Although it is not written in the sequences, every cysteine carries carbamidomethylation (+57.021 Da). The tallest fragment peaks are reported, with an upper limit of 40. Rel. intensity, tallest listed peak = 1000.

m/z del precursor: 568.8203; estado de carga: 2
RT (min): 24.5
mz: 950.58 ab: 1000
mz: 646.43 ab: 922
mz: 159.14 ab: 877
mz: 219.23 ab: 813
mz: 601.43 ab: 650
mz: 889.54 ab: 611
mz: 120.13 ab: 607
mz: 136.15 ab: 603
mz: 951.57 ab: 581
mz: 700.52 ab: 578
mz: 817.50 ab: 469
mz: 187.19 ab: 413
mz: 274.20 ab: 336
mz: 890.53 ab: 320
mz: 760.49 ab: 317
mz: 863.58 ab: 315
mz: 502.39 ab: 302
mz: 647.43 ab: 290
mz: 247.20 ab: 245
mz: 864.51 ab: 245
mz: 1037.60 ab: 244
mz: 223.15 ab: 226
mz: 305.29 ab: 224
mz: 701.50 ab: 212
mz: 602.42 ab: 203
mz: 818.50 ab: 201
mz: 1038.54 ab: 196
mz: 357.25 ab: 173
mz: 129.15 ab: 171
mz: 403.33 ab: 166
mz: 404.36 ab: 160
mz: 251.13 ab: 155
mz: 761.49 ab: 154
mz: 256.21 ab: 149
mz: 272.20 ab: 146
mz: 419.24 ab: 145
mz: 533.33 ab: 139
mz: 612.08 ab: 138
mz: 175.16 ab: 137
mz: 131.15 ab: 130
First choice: SVSYVVVEVR
Probability correct: 99%
Next best: none in contention
PTMs: none | Formula: C51H85N13O16 | Theoretical neutral mass: 1135.6237 Da | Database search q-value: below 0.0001 | Protein match: Small ribosomal subunit protein uS17 (rps17, A9A5I6) | Position in protein: 97-106 | Protein's organism: Nitrosopumilus maritimus | Measured neutral mass: 1135.626 Da | Order not fixed by the main ion series: S1-V2, E8-V9
Peak labels: Imm-Y = 136.15, a2 = 159.14, y1 = 175.16, b2 = 187.19, b3-H2O or y2-H2O = 256.21, b3 or y2 = 274.20, y3 = 403.33, b4-H2O = 419.24, y4 = 502.39, y5 = 601.43, y5 iso1 = 602.42, y6 = 700.52, y6 iso1 = 701.50, y7 = 863.58, y8 = 950.58, y8 iso1 = 951.57

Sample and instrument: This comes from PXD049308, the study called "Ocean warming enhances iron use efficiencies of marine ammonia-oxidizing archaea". Species sampled: Nitrosopumilus maritimus SCM1. Sample details: strain: SCM1; material: whole cells; medium: trace metal clean medium with 1 mM ammonia. enzyme=trypsin. MS used: Orbitrap Fusion. Expect fragment mass errors of up to 0.5 m/z.